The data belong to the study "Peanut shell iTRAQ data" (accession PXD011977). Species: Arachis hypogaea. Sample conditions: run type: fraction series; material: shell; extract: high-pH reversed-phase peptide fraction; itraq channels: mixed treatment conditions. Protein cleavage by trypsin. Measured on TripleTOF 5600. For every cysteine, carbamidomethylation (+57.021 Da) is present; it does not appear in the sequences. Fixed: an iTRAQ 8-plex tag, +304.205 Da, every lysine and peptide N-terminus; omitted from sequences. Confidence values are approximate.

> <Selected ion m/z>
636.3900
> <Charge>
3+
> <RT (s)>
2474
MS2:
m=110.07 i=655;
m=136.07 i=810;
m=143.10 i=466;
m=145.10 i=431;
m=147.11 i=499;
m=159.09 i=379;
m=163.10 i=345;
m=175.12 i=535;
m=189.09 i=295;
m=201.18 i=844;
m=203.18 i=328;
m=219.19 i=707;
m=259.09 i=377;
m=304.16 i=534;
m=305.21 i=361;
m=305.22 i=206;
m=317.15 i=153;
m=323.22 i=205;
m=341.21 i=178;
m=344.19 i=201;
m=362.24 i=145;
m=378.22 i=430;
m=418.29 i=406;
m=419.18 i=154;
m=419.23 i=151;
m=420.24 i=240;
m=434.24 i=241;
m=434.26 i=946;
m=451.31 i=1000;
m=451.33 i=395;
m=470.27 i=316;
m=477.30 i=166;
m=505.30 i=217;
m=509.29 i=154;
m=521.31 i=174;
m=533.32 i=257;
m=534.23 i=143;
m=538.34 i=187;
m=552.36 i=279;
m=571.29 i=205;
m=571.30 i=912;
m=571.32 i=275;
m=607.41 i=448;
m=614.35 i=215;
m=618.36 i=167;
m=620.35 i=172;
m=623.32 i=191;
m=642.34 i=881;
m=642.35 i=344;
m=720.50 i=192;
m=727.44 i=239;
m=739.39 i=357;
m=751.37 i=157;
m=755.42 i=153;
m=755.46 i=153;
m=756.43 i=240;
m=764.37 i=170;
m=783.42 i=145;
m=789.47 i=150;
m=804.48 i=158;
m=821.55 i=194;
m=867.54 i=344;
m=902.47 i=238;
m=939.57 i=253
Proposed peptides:
#1 EHALLAFTLGVK (firm)
Chemical formula: C75[13C]14H147N21[15N]2O22; Share of listed intensity explained: 25%; Bonds covered: 9 of 11; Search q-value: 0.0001; Order not fixed by the main ion series: L5-A6, G10-V11
Fragment annotation:
y1: 451.31
y3: 607.41
y4: 720.50
y5: 821.55
b1: 434.26
b2: 571.32
b3: 642.35
b4^2: 378.22
b6: 939.57
b6^2: 470.27
a3: 614.35
imm H: 110.07